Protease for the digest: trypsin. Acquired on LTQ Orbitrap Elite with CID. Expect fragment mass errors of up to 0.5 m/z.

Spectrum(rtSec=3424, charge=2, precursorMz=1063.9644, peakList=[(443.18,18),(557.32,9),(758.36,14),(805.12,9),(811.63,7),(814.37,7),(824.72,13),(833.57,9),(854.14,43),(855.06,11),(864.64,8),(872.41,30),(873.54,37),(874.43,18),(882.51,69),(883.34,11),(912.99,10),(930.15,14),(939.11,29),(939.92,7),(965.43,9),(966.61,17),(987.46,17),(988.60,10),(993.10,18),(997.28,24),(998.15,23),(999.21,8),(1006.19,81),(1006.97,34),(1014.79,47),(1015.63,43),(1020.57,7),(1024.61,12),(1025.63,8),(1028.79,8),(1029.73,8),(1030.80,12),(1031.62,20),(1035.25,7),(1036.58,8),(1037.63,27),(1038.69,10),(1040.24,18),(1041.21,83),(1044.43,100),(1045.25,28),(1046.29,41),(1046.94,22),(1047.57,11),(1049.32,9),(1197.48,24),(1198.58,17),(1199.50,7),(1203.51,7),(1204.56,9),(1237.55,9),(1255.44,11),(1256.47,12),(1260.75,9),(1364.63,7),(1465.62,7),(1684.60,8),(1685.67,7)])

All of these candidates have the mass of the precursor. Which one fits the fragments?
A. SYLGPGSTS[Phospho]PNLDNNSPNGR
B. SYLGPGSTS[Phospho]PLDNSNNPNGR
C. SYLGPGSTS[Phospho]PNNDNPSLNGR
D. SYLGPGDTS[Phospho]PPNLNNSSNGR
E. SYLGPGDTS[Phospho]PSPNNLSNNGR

(B)

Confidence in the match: fairly high
Peak assignments: 443.18 = y(4)+; 557.32 = y(5)+ or b(6)-H2O+; 758.36 = y(7)+; 805.12 = y(16)-H3PO4++ or y(15)++; 833.57 = y(17)-H3PO4++; 854.14 = y(16)++; 872.41 = y(8)+; 873.54 = y(17)-H2O++; 882.51 = y(17)++; 930.15 = b(9)+ or y(18)-H2O++; 939.11 = y(18)++; 987.46 = y(9)+; 988.60 = y(9)+ M+1; 1014.79 = parent-H3PO4++; 1020.57 = y(19)++; 1197.48 = y(11)+; 1198.58 = y(11)+ M+1; 1237.55 = b(12)-H2O+; 1255.44 = b(12)+; 1364.63 = y(12)+; 1465.62 = y(13)+; 1684.60 = b(16)+; 1685.67 = b(16)+ M+1